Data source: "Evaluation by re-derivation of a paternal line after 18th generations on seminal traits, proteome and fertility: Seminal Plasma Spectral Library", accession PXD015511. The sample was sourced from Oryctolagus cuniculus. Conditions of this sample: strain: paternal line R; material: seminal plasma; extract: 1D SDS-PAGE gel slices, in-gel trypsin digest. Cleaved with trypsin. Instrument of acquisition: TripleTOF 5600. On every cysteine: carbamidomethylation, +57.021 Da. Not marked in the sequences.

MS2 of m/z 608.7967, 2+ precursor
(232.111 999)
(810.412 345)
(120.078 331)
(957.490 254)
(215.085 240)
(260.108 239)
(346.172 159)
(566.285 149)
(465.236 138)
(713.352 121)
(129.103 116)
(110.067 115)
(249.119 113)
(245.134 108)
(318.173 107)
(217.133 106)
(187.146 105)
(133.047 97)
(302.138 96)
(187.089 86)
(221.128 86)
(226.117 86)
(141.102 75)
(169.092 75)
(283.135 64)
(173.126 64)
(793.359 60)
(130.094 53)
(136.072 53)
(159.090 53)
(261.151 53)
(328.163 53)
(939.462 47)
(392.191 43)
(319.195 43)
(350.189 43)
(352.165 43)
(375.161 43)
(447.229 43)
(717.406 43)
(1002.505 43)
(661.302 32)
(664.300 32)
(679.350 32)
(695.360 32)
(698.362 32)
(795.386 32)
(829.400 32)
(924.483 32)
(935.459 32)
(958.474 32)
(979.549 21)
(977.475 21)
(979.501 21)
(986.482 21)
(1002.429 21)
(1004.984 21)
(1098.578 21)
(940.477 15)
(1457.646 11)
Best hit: CVFPFTFGNK - 0.99
Mods: only the fixed ones
Precursor mass error: +3.4 ppm
Bonds covered: 7 of 9
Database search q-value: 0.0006
Peaks accounted for:
120.078  imm. F
232.111  a2
249.119  FT internal
260.108  b2
261.151  y2
318.173  y3
328.163  PFT-H2O internal
346.172  PFT internal
392.191  FPF internal
447.229  y4-H2O
465.236  y4
566.285  y5
664.300  PFTFGN internal
713.352  y6
810.412  y7
939.462  y8-H2O
957.490  y8